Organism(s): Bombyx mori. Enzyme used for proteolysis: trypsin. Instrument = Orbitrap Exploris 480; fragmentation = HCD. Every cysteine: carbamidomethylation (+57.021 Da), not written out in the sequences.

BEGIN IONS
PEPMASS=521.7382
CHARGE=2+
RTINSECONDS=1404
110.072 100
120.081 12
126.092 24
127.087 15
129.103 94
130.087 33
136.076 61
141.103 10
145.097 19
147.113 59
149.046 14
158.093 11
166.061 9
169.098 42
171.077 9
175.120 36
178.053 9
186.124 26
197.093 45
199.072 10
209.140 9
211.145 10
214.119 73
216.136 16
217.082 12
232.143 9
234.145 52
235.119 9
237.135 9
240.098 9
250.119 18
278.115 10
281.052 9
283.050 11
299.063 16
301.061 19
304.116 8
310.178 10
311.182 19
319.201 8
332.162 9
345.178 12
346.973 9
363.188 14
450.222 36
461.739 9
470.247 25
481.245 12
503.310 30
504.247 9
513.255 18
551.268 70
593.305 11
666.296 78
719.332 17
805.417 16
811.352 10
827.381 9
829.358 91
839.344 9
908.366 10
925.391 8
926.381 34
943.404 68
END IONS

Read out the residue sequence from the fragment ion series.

Precursor m/z 521.7382 at 2+ works out to 1041.462 Da neutral mass.

y series, read from the C-terminus, starting from water plus a proton (19.018):
y1 147.113: +128.095 = K
y2 234.145: +87.032 = S
y3 363.188: +129.043 = E
y4 450.222: +87.034 = S
y5 551.268: +101.046 = T
y6 666.296: +115.028 = D
y7 829.358: +163.062 = Y
y8 943.404: +114.046 = N
Last y -> MH+ (whole peptide): 99.07 = V

Peptide matched to the spectrum: VNYDTSESK, computed mass 1041.461 Da.

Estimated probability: 0.99
Assignments: y1-18 (129.103), y1-17 (130.087), imm Y (136.076), y1 (147.113), a2 (186.124), b2-17 (197.093), internal DT-18 (199.072), b2 (214.119), y2-18 (216.136), internal DT (217.082), y2 (234.145), internal NY-28 (250.119), internal NY (278.115), internal DTS (304.116), y3-18 (345.178), y3 (363.188), y4 (450.222), y5 (551.268), y6 (666.296), y7-18 (811.352), y7 (829.358), y8-18 (925.391), y8-17 (926.381), y8 (943.404)